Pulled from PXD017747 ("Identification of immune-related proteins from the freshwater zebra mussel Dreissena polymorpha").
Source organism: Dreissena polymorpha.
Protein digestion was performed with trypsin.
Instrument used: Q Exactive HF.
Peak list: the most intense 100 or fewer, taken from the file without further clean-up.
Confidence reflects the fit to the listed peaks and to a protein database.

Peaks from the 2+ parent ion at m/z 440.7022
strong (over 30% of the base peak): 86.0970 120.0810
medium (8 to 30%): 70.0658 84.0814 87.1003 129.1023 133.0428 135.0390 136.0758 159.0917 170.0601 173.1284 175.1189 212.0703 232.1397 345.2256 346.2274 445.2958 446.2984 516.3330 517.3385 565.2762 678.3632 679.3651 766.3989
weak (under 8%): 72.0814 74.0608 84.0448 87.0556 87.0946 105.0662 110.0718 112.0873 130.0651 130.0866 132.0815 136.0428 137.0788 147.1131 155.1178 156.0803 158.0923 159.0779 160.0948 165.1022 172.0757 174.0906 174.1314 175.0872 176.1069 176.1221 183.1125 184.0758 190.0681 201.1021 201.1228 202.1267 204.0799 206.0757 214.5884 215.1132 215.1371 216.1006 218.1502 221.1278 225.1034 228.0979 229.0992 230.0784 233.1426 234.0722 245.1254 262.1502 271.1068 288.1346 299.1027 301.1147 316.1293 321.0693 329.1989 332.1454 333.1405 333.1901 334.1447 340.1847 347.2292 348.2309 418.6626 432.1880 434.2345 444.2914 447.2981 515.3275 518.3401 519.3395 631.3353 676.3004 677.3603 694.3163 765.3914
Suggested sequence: WEMATSR [very likely, 90%]
Error: -1.2 ppm
Intensity explained: 13%
Cleavages seen: 5 of 6
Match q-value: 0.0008
Protein: Proline iminopeptidase (DPMN_057837, A0A9D4HFD0)
Neutral mass: 879.390 Da
Peaks accounted for: 74.0608 -> immonium T, 84.0448 -> immonium E-H2O, 112.0873 -> immonium R-NH3, 158.0923 -> y1-NH3, 159.0917 -> immonium W, 160.0948 -> immonium W isotope, 175.1189 -> y1, 176.1221 -> y1 isotope, 245.1254 -> y2-NH3, 262.1502 -> y2, 288.1346 -> a2, 316.1293 -> b2, 432.1880 -> p-NH3²⁺, 434.2345 -> y4, 565.2762 -> y5, 676.3004 -> y6-H2O, 694.3163 -> y6